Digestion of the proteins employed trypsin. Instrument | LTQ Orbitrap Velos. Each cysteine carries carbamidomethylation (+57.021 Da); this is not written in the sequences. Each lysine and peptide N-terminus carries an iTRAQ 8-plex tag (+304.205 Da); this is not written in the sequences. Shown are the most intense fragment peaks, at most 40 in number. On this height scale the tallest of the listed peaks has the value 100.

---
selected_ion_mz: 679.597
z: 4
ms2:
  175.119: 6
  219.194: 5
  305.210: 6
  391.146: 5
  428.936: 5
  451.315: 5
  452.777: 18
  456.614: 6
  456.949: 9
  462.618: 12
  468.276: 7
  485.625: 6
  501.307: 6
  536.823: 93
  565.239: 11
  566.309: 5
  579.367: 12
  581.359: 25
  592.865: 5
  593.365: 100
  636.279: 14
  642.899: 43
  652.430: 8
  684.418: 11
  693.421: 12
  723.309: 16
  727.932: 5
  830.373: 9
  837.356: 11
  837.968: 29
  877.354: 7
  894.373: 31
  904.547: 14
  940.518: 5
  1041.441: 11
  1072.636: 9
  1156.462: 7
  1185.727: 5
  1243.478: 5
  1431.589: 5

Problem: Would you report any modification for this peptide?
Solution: Yes, oxidation on M21.

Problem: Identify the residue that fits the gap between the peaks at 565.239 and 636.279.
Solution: Gap: 71.040 | Match: alanine (A) | Residue mass: 71.037

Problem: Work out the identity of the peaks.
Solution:
ion	m/z
y1	175.119
y4	565.239
y5	636.279
y6	723.309
y7	837.356
y8	894.373
y9	1041.441
y10	1156.462
y11	1243.478
y13	1431.589
b6	904.547
b6 2+	452.777
b7 2+	501.307
b8	1072.636
b8 2+	536.823
b9	1185.727
b9 2+	593.365
b10 2+	642.899
b11 2+	693.421
b14 2+	837.968
y8-CH4SO	830.373
y8-NH3	877.354
b11-H2O 2+	684.418
b12-H2O 2+	727.932
int(TSSD)	391.146
intact tag	305.210

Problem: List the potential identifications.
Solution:
- RSLGSVPAIVTSSDFGNSANM(ox)ER (prob. 99%)

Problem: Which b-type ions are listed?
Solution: b6, b7, b8, b9, b10, b11 and b14.

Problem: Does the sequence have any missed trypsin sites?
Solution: n = 1; after R1.